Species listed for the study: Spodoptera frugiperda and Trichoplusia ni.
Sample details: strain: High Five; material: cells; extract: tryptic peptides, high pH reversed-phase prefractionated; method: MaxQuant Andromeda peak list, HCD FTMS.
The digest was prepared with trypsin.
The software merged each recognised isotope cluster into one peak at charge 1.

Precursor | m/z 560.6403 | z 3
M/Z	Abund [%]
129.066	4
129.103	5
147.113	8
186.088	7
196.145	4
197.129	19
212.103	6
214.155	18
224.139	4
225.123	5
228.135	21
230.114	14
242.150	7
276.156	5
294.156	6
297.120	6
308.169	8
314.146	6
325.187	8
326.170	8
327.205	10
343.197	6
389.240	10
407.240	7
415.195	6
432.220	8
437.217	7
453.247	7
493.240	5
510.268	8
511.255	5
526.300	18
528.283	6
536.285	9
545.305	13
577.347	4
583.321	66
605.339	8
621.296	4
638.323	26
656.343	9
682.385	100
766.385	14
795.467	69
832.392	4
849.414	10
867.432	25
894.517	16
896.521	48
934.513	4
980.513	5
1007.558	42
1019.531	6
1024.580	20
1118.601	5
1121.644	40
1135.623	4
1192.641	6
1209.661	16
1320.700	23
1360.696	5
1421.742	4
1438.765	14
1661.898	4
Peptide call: QLTQGQQTLVGHLEK
Probability correct: 99%
Other contenders: -
Chemical formula: C72H122N22O24 | Calculated mass: 1678.9002 Da | Explained intensity: 77% | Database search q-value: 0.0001 | Protein match: Large ribosomal subunit protein uL10m (LOC113493328, A0A7E5VFI8) | Protein positions: 219-233 | Order not fixed by the main ion series: Q1-L2
Labelled peaks:
129.103,y1-H2O
147.113,y1
186.088,internal QG
212.103,internal TQ-H2O
214.155,a2
224.139,b2-H2O
225.123,b2-NH3
230.114,internal TQ
242.150,b2
276.156,y2
294.156,internal VGH
314.146,internal QGQ
325.187,b3-H2O
326.170,b3-NH3
343.197,b3
389.240,y3
407.240,internal LVGH
415.195,internal TQGQ
437.217,internal GHLE
453.247,b4-H2O
510.268,b5-H2O
511.255,b5-NH3
526.300,y4
528.283,b5
583.321,y5
605.339,y11++
638.323,b6-H2O
656.343,b6
682.385,y6
766.385,b7-H2O
795.467,y7
867.432,b8-H2O
896.521,y8
980.513,b9-H2O
1007.558,y9-NH3
1024.580,y9
1135.623,y10-NH3
1192.641,y11-NH3
1209.661,y11
1320.700,y12-NH3
1421.742,y13-NH3
1438.765,y13